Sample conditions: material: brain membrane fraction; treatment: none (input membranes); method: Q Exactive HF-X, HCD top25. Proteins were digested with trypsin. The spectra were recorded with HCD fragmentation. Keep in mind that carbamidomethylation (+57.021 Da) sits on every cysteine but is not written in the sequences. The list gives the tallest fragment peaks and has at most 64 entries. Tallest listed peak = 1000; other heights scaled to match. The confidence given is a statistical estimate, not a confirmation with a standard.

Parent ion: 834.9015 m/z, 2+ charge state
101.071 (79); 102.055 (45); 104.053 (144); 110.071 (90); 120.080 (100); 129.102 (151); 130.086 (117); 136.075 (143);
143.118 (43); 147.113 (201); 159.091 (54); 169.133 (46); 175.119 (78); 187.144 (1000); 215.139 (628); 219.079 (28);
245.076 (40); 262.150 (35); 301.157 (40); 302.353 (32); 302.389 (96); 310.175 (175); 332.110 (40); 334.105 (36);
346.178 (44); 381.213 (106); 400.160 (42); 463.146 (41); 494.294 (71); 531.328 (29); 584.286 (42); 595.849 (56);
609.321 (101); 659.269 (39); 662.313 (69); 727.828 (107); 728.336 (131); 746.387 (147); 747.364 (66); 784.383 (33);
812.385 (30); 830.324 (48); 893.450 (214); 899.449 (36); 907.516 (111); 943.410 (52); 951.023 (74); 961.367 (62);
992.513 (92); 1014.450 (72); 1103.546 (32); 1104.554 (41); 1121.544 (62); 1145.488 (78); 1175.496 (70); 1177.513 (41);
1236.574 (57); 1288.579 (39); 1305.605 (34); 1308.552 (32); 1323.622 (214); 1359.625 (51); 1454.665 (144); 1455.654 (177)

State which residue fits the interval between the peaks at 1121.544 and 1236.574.
The distance between the peaks is 115.030, which fits the residue mass of aspartate (D), 115.027.

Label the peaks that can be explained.
a(2) 187.14
b(2) 215.14
y(7) 893.45
y(11) 1323.62
y(1) 147.11
y(12) isotope 1455.65
y(2) 310.18
y(1)-18 129.10
y(6) 746.39
Imm-M 104.05
y(12) 1454.67
Imm-Y 136.08
y(12)^2+ isotope 728.34
y(1)-17 130.09
y(12)^2+ 727.83
y(3) 381.21
y(5) 609.32
Imm-F 120.08
y(8) 992.51
Imm-H 110.07
y(4) 494.29
b(10) 1175.50
y(11)^2+ 662.31
y(9) 1121.54
y(10) 1236.57
b(12) 1359.63
Imm-E 102.06
b(3) 346.18
int. FHD 400.16
int. MSDE 463.15
y(9)-17 1104.55
int. DE 245.08
int. SDE 332.11
b(6)-18 659.27
b(11) 1288.58
int. MSD 334.11
y(11)-18 1305.61
y(13)^2+ 784.38
y(9)-18 1103.55
int. MS 219.08

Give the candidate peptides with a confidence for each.
TLMSDEVFHDIAYK
Probability correct: 99%

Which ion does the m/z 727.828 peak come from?
It is y(12)^2+ at m/z 727.828: the last 12 residues (MSDEVFHDIAYK), charge 2+.